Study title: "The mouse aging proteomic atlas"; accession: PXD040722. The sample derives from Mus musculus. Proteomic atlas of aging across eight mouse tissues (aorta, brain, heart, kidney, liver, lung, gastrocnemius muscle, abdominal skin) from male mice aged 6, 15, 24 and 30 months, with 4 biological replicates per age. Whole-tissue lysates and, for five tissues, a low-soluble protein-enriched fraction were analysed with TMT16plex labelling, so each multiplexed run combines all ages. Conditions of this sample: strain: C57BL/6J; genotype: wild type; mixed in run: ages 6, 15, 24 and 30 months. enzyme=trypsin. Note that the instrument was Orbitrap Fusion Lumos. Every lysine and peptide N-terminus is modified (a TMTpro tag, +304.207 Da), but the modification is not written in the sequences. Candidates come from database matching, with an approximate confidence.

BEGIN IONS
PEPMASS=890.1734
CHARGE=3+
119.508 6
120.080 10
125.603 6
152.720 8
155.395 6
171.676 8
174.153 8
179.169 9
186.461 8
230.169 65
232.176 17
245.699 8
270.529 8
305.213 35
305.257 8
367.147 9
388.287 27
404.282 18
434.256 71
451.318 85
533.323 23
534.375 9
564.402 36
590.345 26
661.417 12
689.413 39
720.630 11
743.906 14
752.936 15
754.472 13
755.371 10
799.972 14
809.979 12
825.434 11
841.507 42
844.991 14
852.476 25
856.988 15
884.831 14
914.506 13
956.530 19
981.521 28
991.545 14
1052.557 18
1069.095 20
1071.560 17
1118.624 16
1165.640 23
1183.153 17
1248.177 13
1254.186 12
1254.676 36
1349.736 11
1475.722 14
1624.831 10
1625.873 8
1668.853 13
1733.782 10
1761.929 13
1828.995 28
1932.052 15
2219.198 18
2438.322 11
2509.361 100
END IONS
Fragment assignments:
mz,ion
451.318,y1
564.402,y2
754.472,y3
841.507,y4
956.530,y5
1071.560,y6
434.256,b1
533.323,b2
590.345,b3
689.413,b4
852.476,b5
981.521,b6
1052.557,b7
1165.640,b8
856.988,b10++
914.506,b11++
799.972,y8-H2O++
661.417,a4
305.213,whole tag
Putative peptide: EVGVYEALKDDSW[Trp->Kynurenin]LK
P(correct): 90%
Close rivals: none in contention
Chemical formula: C103[13C]21H197N21[15N]6O36
Precursor error: +1.6 ppm
Bonds covered: 14 of 14
Source protein: Malate dehydrogenase, cytoplasmic (Mdh1, P14152)
Protein positions: 206-220
Organism: Mus musculus
Residues the ladder does not order: none